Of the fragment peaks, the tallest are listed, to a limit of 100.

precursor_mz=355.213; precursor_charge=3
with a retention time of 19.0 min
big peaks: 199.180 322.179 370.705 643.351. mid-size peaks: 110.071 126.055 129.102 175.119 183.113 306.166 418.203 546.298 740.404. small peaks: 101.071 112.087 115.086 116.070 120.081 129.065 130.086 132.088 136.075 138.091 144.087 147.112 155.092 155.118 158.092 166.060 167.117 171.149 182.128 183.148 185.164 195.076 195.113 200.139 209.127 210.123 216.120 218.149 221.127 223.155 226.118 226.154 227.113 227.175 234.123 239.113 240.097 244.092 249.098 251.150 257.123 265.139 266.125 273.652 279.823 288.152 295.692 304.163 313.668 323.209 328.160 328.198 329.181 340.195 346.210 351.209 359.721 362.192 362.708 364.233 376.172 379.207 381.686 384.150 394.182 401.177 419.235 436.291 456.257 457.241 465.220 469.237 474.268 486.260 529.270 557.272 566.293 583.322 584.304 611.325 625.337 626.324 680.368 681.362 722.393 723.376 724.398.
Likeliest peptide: LLPPPKNER (prob. 99%)
PTMs: none; Theoretical neutral mass: 1062.6186 Da; Intensity explained: 63%; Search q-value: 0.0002; Protein match: Protein LEG1 homolog (LEG1, Q6P5S2); Species: Homo sapiens; Observed mass: 1062.617 Da; Order not fixed by the main ion series: none
Matched peaks: 112.087 = imm R-NH3, 158.092 = y1-NH3, 167.117 = int. PP-CO, 175.119 = y1, 195.113 = int. PP, 199.180 = a2, 226.154 = int. PK, 227.175 = b2, 244.092 = int. NE, 265.139 = y4-NH3 2+, 273.652 = y4 2+, 279.823 = y7 3+, 304.163 = y2, 313.668 = y5-NH3 2+, 322.179 = y5 2+, 323.209 = int. PPK, 340.195 = int. PKN, 362.192 = y6-NH3 2+, 370.705 = y6 2+, 401.177 = y3-NH3, 418.203 = y3, 419.235 = y7 2+, 469.237 = int. PKNE, 529.270 = y4-NH3, 546.298 = y4, 566.293 = int. PPKNE, 625.337 = y5-H2O, 626.324 = y5-NH3, 643.351 = y5, 722.393 = y6-H2O, 723.376 = y6-NH3, 740.404 = y6

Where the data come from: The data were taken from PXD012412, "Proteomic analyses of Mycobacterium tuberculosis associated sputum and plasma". Species listed for the study: Mycobacterium tuberculosis and Homo sapiens. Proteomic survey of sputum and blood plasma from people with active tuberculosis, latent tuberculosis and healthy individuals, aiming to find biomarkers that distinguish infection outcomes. Sample details: extract: FASP tryptic digest. The peptides result from digestion with trypsin. Acquisition details: instrument Q Exactive, fragmentation HCD.